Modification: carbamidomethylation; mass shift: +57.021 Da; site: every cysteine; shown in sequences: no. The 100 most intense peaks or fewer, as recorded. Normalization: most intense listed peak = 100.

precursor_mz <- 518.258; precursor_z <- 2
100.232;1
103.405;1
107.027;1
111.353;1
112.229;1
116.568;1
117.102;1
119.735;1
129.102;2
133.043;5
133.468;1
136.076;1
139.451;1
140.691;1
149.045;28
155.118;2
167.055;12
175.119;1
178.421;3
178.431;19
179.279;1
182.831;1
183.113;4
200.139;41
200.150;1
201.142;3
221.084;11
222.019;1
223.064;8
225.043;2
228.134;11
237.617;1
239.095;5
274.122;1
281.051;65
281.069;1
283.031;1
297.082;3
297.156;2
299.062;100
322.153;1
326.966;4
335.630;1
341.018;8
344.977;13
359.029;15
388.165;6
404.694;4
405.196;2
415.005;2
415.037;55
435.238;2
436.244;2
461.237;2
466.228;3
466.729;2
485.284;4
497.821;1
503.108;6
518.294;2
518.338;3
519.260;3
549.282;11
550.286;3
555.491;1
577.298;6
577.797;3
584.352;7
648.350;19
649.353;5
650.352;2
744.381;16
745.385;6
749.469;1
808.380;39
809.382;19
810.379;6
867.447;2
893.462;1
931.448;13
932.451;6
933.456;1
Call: NLCVNLM(+15.99)R - very high
Chemical formula: C41H74N14O13S2
Monoisotopic mass: 1034.5001 Da
Backbone bonds with an ion: 7 of 7
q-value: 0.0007
Protein match: Complement C1q subcomponent subunit B (C1QB, P02746)
Residues: 179-186
Taxon: Homo sapiens
Measured neutral mass: 1034.501 Da
Residues whose order the peaks leave open: none
Ion assignments:
200.139  a2
808.380  y6
809.382  y6 isotope
648.350  y5
744.381  y6-CH4SO
228.134  b2
549.282  y4
584.352  y5-CH4SO
745.385  y6-CH4SO isotope
810.379  y6 2nd isotope
388.165  b3
133.043  imm(C(cam))
649.353  y5 isotope
404.694  y6++
485.284  y4-CH4SO
201.142  a2 isotope
550.286  y4 isotope
461.237  y7++
435.238  y3
405.196  y6++ isotope
650.352  y5 2nd isotope
322.153  y2
175.119  y1

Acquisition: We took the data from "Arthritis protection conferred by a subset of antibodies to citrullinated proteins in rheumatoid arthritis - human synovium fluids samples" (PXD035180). The sample comes from Homo sapiens. The sample: material: synovial fluid, immunoprecipitated; clinical group: rheumatoid arthritis. Proteins were proteolysed with trypsin. MS instrument: Orbitrap Fusion Lumos | fragmentation: HCD.